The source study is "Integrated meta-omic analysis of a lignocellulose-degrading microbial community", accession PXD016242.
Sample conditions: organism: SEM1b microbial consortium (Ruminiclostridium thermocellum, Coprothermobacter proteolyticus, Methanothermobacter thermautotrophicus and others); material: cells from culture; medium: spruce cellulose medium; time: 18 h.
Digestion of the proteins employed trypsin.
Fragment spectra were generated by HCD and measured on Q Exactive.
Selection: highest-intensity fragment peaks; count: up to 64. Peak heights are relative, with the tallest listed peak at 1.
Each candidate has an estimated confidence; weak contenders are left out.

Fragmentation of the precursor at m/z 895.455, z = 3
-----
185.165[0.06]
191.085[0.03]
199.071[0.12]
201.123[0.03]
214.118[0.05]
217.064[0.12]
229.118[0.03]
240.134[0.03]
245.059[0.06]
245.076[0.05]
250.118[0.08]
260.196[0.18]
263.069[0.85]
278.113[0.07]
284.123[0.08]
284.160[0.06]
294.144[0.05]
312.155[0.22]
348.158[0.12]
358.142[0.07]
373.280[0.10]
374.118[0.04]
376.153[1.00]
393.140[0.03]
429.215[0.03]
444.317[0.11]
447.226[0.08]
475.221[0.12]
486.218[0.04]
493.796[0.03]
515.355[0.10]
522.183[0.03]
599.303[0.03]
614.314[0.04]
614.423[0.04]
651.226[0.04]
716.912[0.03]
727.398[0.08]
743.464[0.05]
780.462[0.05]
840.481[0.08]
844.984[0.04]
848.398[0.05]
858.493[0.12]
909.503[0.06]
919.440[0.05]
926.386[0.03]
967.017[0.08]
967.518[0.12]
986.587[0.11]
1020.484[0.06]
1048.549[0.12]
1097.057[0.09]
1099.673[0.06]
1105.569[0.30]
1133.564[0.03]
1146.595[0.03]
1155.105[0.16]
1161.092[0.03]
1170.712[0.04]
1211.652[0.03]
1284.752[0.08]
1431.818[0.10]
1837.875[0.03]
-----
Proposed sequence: M(ox)DLVNYDEEKFNALKDEVAALIK, probability 99%
Modifications: oxidation on M1; Chemical formula: C119H190N28O40S; Calculated mass: 2683.3415 Da; Matched intensity: 84%; Cleavages seen: 20 of 22; Protein's organism: Methanothermobacter thermautotrophicus
Ion assignments: b2-CH4SO 199.071; internal-DL-CO 201.123; internal-VN 214.118; internal-DL 229.118; b2-H2O 245.059; internal-DE 245.076; internal-NY-CO 250.118; y2 260.196; b2 263.069; internal-NY 278.113; b3-CH4SO 312.155; a3 348.158; b3-H2O 358.142; y3 373.280; internal-DEE 374.118; b3 376.153; internal-NYD 393.140; y4 444.317; a4 447.226; b4 475.221; y9++ 493.796; y5 515.355; internal-NYDE 522.183; y6 614.423; y7 743.464; y14++ 780.462; y8-H2O 840.481; y15++ 844.984; y8 858.493; y16++ 909.503; y17++ 967.017; y17++ M+1 967.518; y9 986.587; y18++ 1048.549; y19-NH3++ 1097.057; y10 1099.673; y19++ 1105.569; y20-NH3++ 1146.595; y20++ 1155.105; y11 1170.712; y21++ 1211.652; y12 1284.752; y13 1431.818